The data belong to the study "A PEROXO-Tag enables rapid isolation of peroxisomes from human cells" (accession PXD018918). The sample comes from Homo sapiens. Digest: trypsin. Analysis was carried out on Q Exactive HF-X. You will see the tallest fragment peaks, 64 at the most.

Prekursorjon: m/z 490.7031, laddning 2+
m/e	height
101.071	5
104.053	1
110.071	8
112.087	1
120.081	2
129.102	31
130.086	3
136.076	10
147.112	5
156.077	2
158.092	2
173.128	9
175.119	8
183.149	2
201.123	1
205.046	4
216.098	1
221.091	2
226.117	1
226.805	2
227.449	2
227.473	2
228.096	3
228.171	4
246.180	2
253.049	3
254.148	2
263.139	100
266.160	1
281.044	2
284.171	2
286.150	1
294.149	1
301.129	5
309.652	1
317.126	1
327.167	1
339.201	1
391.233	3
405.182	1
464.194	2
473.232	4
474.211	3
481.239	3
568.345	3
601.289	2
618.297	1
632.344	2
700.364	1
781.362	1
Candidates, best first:
* C[Methylthio]MVTTDHK (0.90)
Calculated monoisotopic mass: 979.3925 Da; Error: -0.9 ppm; Bond coverage: 4 of 7; From protein: Trafficking protein particle complex subunit 10 (TRAPPC10, P48553); Observed mass: 979.392 Da; Order taken from the database: C1-M2, T4-D6
Interpreted peaks: 104.053 [imm. M], 110.071 [imm. H], 129.102 [y(1)-H2O], 130.086 [y(1)-NH3], 147.112 [y(1)], 253.049 [a(2)], 266.160 [y(2)-H2O], 281.044 [b(2)], 284.171 [y(2)], 601.289 [y(5)], 700.364 [y(6)]